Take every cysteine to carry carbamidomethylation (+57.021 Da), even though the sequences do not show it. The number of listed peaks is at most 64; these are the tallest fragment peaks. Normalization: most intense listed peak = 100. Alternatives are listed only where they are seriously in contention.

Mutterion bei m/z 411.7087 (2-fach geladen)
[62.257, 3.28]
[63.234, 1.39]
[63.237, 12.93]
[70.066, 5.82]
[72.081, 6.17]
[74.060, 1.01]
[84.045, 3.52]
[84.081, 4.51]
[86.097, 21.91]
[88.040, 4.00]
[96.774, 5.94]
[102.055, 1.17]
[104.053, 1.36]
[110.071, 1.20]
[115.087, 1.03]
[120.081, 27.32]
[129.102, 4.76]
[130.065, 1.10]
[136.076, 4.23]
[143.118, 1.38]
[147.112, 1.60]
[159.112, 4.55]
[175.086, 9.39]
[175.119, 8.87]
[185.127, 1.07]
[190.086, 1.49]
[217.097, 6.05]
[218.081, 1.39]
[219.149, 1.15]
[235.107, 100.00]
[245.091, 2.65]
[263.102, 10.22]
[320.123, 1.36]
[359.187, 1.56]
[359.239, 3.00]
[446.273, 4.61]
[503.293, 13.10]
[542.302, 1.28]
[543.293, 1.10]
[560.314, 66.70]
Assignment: DFGGSALR
Probability: 0.95
Modified residues: none
Monoisotopic mass: 821.4032 Da
Precursor mass error: -0.4 ppm
Matched intensity: 75%
Backbone bonds with an ion: 5 of 7
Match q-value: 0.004
Precursor neutral mass: 821.403 Da
Fragment ions: immonium L/I (86.097) | a1 (88.040) | immonium F (120.081) | y1 (175.119) | internal AL (185.127) | a2 (235.107) | b2-H2O (245.091) | b2 (263.102) | b3 (320.123) | y3 (359.239) | y4 (446.273) | y5 (503.293) | y6-H2O (542.302) | y6 (560.314)

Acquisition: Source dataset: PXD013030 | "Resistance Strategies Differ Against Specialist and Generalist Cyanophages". The study examines how naturally resistant marine Synechococcus cyanobacteria resist infection by specialist and generalist cyanophages, and whether resistance acts outside the cell (blocking entry) or inside it (arrest during infection). Proteomics was run on cyanobacterial cultures infected with cyanophages, plus an uninfected culture. For digestion, trypsin was used. Spectra were recorded on Q Exactive using HCD fragmentation.